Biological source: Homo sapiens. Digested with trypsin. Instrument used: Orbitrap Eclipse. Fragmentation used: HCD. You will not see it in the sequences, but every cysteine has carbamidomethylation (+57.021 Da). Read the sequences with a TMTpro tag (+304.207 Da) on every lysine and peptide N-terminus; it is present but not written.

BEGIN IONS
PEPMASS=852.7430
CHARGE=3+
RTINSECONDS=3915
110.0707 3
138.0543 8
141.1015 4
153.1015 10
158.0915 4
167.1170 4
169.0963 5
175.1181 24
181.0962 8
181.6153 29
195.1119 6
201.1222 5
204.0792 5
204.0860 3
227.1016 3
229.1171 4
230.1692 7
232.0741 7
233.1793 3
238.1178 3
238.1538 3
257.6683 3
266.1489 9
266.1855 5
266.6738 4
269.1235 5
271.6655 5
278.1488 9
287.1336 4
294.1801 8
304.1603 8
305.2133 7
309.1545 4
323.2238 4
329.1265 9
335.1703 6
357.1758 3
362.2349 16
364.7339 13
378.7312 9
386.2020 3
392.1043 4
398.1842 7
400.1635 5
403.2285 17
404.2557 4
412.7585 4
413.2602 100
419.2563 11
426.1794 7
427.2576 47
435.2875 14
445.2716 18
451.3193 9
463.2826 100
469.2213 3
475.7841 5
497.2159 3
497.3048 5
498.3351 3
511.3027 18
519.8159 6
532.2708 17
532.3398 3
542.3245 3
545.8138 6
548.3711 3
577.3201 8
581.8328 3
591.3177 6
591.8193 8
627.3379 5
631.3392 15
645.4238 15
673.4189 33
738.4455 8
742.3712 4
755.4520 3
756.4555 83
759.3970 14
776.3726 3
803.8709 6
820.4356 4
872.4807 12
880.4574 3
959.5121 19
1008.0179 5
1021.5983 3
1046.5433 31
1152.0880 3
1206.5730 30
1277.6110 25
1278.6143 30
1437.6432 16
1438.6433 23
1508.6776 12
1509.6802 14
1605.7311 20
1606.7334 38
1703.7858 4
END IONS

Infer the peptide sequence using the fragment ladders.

The precursor sits at m/z 852.7430 with charge 3+, so the neutral mass is 2555.207 Da.

y ions, from the C-terminus, starting at water plus a proton (19.018):
y1 175.1181: +156.1003 = R
y2 304.1603: +129.0422 = E
y3 403.2285: +99.0682 = V
y4 532.2708: +129.0423 = E
y5 631.3392: +99.0684 = V
y6 759.3970: +128.0578 = Q
y7 872.4807: +113.0837 = L/I
y8 959.5121: +87.0314 = S
y9 1046.5433: +87.0312 = S
y10 1206.5730: +160.0297 = C(+57.02)
y11 1277.6110: +71.0380 = A
y12 1437.6432: +160.0322 = C(+57.02)
y13 1508.6776: +71.0344 = A
y14 1605.7311: +97.0535 = P
Last y -> MH+ (whole peptide): 950.48 = residues not identified by this step

Series: b; read from: N-terminus; start: a proton (1.007):
b1 362.2349: +361.2276 = G with the terminal +304.21
b2 463.2826: +101.0477 = T
b4 673.4189: +210.1363 = a gap, perhaps L/I + P

Given the precursor mass, the b ion at 673.4189 and the y ion at 1605.7311 break bonds that are 278.07 apart: a gap, perhaps D + Y, or M + M(+15.99)

That gives GT[gap 210.1363][gap 278.07]PACACSSLQVEVER; these steps do not settle the rest. Any L could be I.

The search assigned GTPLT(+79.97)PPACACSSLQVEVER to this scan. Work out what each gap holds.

Gap 210.1363 -> PL (210.137)
Gap 278.07 -> T(+79.97)P (278.067)
Its calculated mass is 2555.209 Da, and the precursor gives 2555.207.

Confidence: 99%
Fragment assignments:
ion	m/z
internal PA-CO	141.1015
y(1)-NH3	158.0915
internal PP-CO	167.1170
internal PA	169.0963
y(1)	175.1181
internal PP	195.1119
internal SL	201.1222
internal AC-CO	204.0792
internal VE	229.1171
internal AC	232.0741
internal PPA	266.1489
y(2)-NH3	287.1336
y(2)	304.1603
whole tag	305.2133
internal PAC	329.1265
internal QVE	357.1758
b(1)	362.2349
y(3)-NH3	386.2020
internal CAC	392.1043
internal PACA	400.1635
y(3)	403.2285
internal PPAC	426.1794
a(2)	435.2875
b(2)-H2O	445.2716
b(2)	463.2826
internal PPACA	497.2159
y(4)	532.2708
a(3)	532.3398
b(3)-H2O	542.3245
y(5)	631.3392
a(4)	645.4238
b(4)	673.4189
y(6)-NH3	742.3712
b(5)-H3PO4	756.4555
y(6)	759.3970
y(7)	872.4807
y(8)	959.5121
b(8)-H3PO4	1021.5983
y(9)	1046.5433
y(10)	1206.5730
y(11)	1277.6110
p^2	1278.6143
y(12)	1437.6432
y(12) iso1	1438.6433
y(13)	1508.6776
y(13) iso1	1509.6802
y(14)	1605.7311
y(14) iso1	1606.7334